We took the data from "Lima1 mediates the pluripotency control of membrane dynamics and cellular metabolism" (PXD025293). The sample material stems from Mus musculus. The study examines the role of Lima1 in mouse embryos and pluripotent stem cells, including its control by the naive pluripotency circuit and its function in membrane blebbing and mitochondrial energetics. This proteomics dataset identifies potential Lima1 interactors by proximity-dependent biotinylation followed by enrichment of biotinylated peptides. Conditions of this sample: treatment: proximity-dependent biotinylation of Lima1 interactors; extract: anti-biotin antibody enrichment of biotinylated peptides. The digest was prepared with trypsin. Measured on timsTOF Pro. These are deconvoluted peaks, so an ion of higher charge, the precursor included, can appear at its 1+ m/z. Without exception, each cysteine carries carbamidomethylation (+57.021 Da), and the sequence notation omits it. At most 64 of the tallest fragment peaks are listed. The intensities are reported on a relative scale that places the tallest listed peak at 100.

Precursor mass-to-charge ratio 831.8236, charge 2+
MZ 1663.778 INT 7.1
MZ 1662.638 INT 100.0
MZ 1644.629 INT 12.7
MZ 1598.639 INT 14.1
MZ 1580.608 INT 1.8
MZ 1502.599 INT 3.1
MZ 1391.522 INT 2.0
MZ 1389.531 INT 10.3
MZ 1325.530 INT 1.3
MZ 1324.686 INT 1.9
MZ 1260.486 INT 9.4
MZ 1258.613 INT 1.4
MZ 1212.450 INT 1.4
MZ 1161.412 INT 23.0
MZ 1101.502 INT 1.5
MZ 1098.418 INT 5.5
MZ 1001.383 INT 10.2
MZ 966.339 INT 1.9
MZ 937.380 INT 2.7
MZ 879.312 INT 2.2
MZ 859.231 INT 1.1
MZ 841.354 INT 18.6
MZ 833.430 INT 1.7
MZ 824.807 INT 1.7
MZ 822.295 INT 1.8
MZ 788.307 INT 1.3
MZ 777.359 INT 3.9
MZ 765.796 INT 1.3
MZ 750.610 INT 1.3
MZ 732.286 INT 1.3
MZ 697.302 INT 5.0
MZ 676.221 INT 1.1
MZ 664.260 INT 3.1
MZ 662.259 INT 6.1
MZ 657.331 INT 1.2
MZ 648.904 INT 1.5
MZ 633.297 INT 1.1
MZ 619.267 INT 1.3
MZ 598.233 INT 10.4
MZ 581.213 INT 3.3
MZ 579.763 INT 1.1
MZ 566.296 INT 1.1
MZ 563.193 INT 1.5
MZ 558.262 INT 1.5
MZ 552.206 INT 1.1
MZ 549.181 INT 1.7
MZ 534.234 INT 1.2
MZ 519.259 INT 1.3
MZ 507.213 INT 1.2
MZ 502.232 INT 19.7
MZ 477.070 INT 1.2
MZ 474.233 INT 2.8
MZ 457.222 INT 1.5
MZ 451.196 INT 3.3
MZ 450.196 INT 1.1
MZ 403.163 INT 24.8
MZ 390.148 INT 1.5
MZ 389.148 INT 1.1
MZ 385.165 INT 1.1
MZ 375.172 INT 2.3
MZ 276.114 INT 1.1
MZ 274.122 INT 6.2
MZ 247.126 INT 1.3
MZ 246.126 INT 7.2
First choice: CIEVCCGSVM[+15.9949]EM[+15.9949]R
Estimated confidence: secure, 99%
Mods: oxidation on M10 and oxidation on M12
Precursor mass error: -0.8 ppm
Cleavages seen: 10 of 12
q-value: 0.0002
Source protein: Sodium/potassium-transporting ATPase subunit alpha-1 (Atp1a1, Q8VDN2)
Protein positions: 459-471
Neutral mass: 1661.633 Da
Peak identities:
MZ 1663.778 INT 7.1 "?"
MZ 1662.638 INT 100.0 "p"
MZ 1644.629 INT 12.7 "?"
MZ 1598.639 INT 14.1 "?"
MZ 1580.608 INT 1.8 "?"
MZ 1502.599 INT 3.1 "y12"
MZ 1391.522 INT 2.0 "?"
MZ 1389.531 INT 10.3 "y11"
MZ 1325.530 INT 1.3 "y11-CH4SO"
MZ 1324.686 INT 1.9 "?"
MZ 1260.486 INT 9.4 "y10"
MZ 1258.613 INT 1.4 "?"
MZ 1212.450 INT 1.4 "b10"
MZ 1161.412 INT 23.0 "y9"
MZ 1101.502 INT 1.5 "?"
MZ 1098.418 INT 5.5 "?"
MZ 1001.383 INT 10.2 "y8"
MZ 966.339 INT 1.9 "b8"
MZ 937.380 INT 2.7 "y8-CH4SO"
MZ 879.312 INT 2.2 "b7"
MZ 859.231 INT 1.1 "?"
MZ 841.354 INT 18.6 "y7"
MZ 833.430 INT 1.7 "?"
MZ 824.807 INT 1.7 "?"
MZ 822.295 INT 1.8 "b6"
MZ 788.307 INT 1.3 "?"
MZ 777.359 INT 3.9 "y7-CH4SO"
MZ 765.796 INT 1.3 "?"
MZ 750.610 INT 1.3 "?"
MZ 732.286 INT 1.3 "?"
MZ 697.302 INT 5.0 "y5"
MZ 676.221 INT 1.1 "?"
MZ 664.260 INT 3.1 "?"
MZ 662.259 INT 6.1 "b5"
MZ 657.331 INT 1.2 "?"
MZ 648.904 INT 1.5 "?"
MZ 633.297 INT 1.1 "y5-CH4SO"
MZ 619.267 INT 1.3 "?"
MZ 598.233 INT 10.4 "y4"
MZ 581.213 INT 3.3 "y9++"
MZ 579.763 INT 1.1 "?"
MZ 566.296 INT 1.1 "?"
MZ 563.193 INT 1.5 "?"
MZ 558.262 INT 1.5 "?"
MZ 552.206 INT 1.1 "?"
MZ 549.181 INT 1.7 "internal-EVCC"
MZ 534.234 INT 1.2 "y4-CH4SO"
MZ 519.259 INT 1.3 "?"
MZ 507.213 INT 1.2 "?"
MZ 502.232 INT 19.7 "b4"
MZ 477.070 INT 1.2 "?"
MZ 474.233 INT 2.8 "?"
MZ 457.222 INT 1.5 "?"
MZ 451.196 INT 3.3 "y3"
MZ 450.196 INT 1.1 "?"
MZ 403.163 INT 24.8 "b3"
MZ 390.148 INT 1.5 "?"
MZ 389.148 INT 1.1 "internal-EVC"
MZ 385.165 INT 1.1 "?"
MZ 375.172 INT 2.3 "a3"
MZ 276.114 INT 1.1 "?"
MZ 274.122 INT 6.2 "b2"
MZ 247.126 INT 1.3 "?"
MZ 246.126 INT 7.2 "a2"